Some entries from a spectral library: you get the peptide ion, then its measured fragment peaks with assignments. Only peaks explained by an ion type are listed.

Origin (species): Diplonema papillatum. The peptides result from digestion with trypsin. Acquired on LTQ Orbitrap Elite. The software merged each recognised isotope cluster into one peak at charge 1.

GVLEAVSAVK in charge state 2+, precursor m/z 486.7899
129.103 459 a2
147.114 53 y1
157.098 280 b2
185.166 18 VL-CO internal
187.109 15 VS internal
213.161 15 VL internal
215.141 129 LE-CO internal
243.136 267 LE internal
246.183 39 y2
258.145 14 AVS internal
270.183 205 b3
314.173 38 LEA internal
317.220 34 y3
329.183 22 AVSA internal
371.231 29 a4
399.228 40 b4
399.742 43 y8-H2O 2+
404.253 135 y4
408.748 438 y8 2+
413.244 17 VLEA internal
470.266 34 b5
477.789 74 prec-H2O 2+
503.323 160 y5
569.337 14 b6
574.360 737 y6
685.391 58 y7-H2O
703.404 924 y7
798.479 29 y8-H2O
816.489 999 y8
826.470 47 b9
Assignment confidence: confident, 99%